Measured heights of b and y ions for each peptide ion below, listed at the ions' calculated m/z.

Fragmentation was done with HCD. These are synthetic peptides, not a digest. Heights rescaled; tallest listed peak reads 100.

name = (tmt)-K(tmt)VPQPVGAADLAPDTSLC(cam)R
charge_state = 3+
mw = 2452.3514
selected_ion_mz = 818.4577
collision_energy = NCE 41
#peak_mz,rel. int.,Ion
175.1190,11,y1
294.2177,22,b1++
335.1496,4,y2
343.7519,37,b2++
392.2783,7,b3++
424.7002,2,y7++
448.2337,3,y3
456.3076,100,b4++
504.8340,10,b5++
535.2657,5,y4
554.3682,16,b6++
582.8789,20,b7++
587.4281,31,b1
618.3975,8,b8++
636.3134,45,y5
653.9160,4,b9++
686.4965,19,b2
711.4294,23,b10++
751.3403,4,y6
767.9715,2,b11++
848.3931,21,y7
911.6078,12,b4
919.4302,9,y8
1032.5143,14,y9
1147.5413,4,y10
1218.5784,3,y11
1289.6155,1,y12
1346.6368,7,y13
1445.7053,1,y14
1542.7581,3,y15

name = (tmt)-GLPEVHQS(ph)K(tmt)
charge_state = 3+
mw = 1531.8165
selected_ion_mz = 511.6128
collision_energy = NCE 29
#peak_mz,rel. int.,Ion
287.1917,3,b1
336.1700,12,y3++
376.2757,37,y1
400.2757,21,b2
404.6994,68,y4++
431.7528,63,b6++
454.2336,99,y5++
495.7821,41,b7++
543.2741,20,y2
567.2813,5,y7++
579.2813,4,b8++
626.3711,100,b4
671.3327,6,y3
725.4395,64,b5
808.3916,3,y4
862.4984,6,b6

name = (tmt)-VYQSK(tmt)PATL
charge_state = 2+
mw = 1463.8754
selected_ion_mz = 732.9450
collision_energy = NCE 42
#peak_mz,rel. int.,Ion
132.1019,1,y1
233.1496,12,y2
304.1867,1,y3
329.2386,100,b1
401.2395,15,y4
492.3019,40,b2
532.8289,41,b5++
581.3552,4,b6++
616.8738,14,b7++
620.3605,41,b3
667.3976,6,b8++
707.3926,27,b4
758.4974,12,y5
845.5294,12,y6
973.5880,6,y7
1064.6505,1,b5
1136.6512,13,y8

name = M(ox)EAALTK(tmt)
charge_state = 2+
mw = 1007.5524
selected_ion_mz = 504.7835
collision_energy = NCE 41
#peak_mz,rel. int.,Ion
277.0853,56,b2
348.1224,57,b3
376.2757,57,y1
419.1595,5,b4
477.3234,100,y2
590.4075,50,y3
661.4446,45,y4
732.4817,30,y5
861.5243,4,y6

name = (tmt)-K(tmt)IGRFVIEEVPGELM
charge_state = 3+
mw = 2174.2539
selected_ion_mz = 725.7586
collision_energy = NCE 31
#peak_mz,rel. int.,Ion
150.0583,14,y1
263.1424,18,y2
546.2592,29,y5
580.3894,3,b6++
636.9315,2,b7++
645.3276,2,y6
701.4528,10,b8++
765.9741,93,b9++
815.5082,100,b10++
892.5453,14,b12++
957.0667,62,b13++
1013.6087,5,b14++

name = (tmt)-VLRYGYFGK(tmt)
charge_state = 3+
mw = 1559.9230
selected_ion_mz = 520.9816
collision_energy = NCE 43
#peak_mz,rel. int.,Ion
290.6864,2,y3++
299.7155,16,b3++
329.2386,48,b1
376.2757,22,y1
409.7579,5,b5++
433.2972,100,y2
442.3227,26,b2
491.2896,4,b6++
560.3110,2,y7++
564.8238,3,b7++
580.3656,60,y3
593.3345,4,b8++
598.4238,2,b3
616.8531,8,y8++
743.4290,8,y4
800.4504,16,y5
818.5086,2,b5
963.5137,10,y6
981.5719,3,b6

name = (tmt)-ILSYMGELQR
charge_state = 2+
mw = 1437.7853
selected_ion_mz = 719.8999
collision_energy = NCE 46
#peak_mz,rel. int.,Ion
175.1190,100,y1
303.1775,17,y2
343.2543,88,b1
416.2616,33,y3
456.3383,51,b2
543.3704,73,b3
545.3042,3,y4
602.3256,12,y5
706.4337,48,b4
733.3661,9,y6
837.4742,18,b5
894.4957,29,b6
896.4294,6,y7
983.4615,13,y8
1023.5382,13,b7
1096.5455,13,y9

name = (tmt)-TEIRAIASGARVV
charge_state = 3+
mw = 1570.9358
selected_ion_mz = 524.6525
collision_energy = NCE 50
#peak_mz,rel. int.,Ion
118.0863,7,y1
217.1547,6,y2
331.2179,33,b1
365.2265,19,b4++
373.2558,2,y3
400.7450,7,b5++
444.2929,4,y4
457.2870,9,b6++
460.2605,100,b2
492.8056,7,b7++
501.3144,11,y5
536.3217,8,b8++
556.8486,8,y11++
564.8323,26,b9++
573.3445,25,b3
588.3464,23,y6
600.3509,10,b10++
659.3835,37,y7
729.4457,2,b4
772.4676,13,y8
843.5047,17,y9

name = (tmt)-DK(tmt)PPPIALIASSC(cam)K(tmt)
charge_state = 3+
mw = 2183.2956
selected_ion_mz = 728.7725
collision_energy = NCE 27
#peak_mz,rel. int.,Ion
312.1729,2,y3++
345.1971,4,b1
351.7312,4,b2++
355.6889,2,y4++
376.2757,7,y1
391.2074,2,y5++
400.2575,3,b3++
447.7495,3,y6++
448.7839,2,b4++
497.3103,1,b5++
504.2915,1,y7++
536.3064,14,y2
553.8524,17,b6++
589.3709,45,b7++
623.3384,18,y3
645.9129,100,b8++
693.4048,1,y11++
702.4550,76,b2
710.3704,45,y4
737.9735,54,b10++
741.9312,3,y12++
781.4075,41,y5
825.0056,2,b12++
894.4916,11,y6
920.5602,2,y13++
1007.5757,3,y7
1078.6128,3,y8
1106.6974,1,b6
1177.7345,2,b7
1290.8186,2,b8

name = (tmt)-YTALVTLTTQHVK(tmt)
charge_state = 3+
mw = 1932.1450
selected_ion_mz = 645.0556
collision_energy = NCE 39
#peak_mz,rel. int.,Ion
306.7052,36,y3++
370.7345,1,y4++
376.2757,100,y1
393.2336,8,b1
421.2583,7,y5++
471.7821,7,y6++
475.3441,94,y2
494.2812,11,b2
528.3242,2,y7++
565.3184,43,b3
578.8480,3,y8++
612.4031,65,y3
628.3822,2,y9++
678.4024,87,b4
684.9243,1,y10++
729.9113,4,b11++
740.4617,13,y4
777.4708,59,b5
841.5093,17,y5
878.5185,41,b6
942.5570,12,y6
991.6025,7,b7
1055.6411,3,y7
1092.6503,5,b8
1156.6887,3,y8
1321.7565,2,b10

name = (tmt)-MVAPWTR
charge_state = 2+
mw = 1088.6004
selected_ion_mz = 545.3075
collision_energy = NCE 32
#peak_mz,rel. int.,Ion
175.1190,100,y1
276.1666,7,y2
361.2107,49,b1
460.2791,50,b2
559.2987,25,y4
628.3690,11,b4
630.3358,29,y5
729.4042,59,y6
814.4483,63,b5
915.4960,34,b6

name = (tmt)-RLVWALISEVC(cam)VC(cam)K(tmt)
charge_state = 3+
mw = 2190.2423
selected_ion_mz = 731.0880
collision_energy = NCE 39
#peak_mz,rel. int.,Ion
268.6568,6,y2++
376.2757,80,y1
386.2713,3,b1
392.7552,8,b4++
398.2064,8,y4++
428.2737,39,b5++
484.8158,78,b6++
499.3554,2,b2
536.3064,100,y2
541.3578,47,b7++
584.8738,33,b8++
598.4238,3,b3
635.3748,58,y3
649.3951,72,b9++
698.9293,16,b10++
778.9446,7,b11++
784.5031,4,b4
795.4055,65,y4
797.4202,3,y11++
855.5402,16,b5
894.4739,17,y5
968.6243,24,b6
1023.5165,5,y6
1081.7084,7,b7
1110.5485,16,y7
1168.7404,4,b8
1297.7830,9,b9